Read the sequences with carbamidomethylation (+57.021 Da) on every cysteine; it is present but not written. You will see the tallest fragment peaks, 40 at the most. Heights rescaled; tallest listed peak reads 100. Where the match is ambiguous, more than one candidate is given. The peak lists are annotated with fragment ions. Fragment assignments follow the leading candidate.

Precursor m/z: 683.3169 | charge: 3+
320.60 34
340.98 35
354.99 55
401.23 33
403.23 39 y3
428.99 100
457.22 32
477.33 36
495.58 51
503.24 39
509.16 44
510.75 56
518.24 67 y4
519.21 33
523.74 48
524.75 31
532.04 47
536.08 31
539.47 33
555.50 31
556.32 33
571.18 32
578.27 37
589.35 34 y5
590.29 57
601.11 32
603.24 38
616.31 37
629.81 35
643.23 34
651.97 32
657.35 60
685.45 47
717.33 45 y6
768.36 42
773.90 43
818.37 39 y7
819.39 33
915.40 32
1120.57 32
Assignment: LTGNQCGVVDGETQADLDR - very likely, 90%
Precursor mass error: +0.6 ppm
Explained intensity: 14%
Bond coverage: 5 of 18
Protein: Type III effector Hrp-dependent outers (Tery_1764, Q114Q0)
Position in protein: 197-215
Organism: Trichodesmium erythraeum
Order taken from the database: L1-E12, L17-R19

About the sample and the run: Origin (species): Trichodesmium erythraeum IMS101. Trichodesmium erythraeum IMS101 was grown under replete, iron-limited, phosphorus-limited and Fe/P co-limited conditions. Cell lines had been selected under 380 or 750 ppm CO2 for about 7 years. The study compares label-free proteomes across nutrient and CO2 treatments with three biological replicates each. Sample conditions: strain: IMS101. Protease for the digest: trypsin. Mass spectrometer: Orbitrap Fusion. The fragment scans are low resolution (about ±0.5 m/z).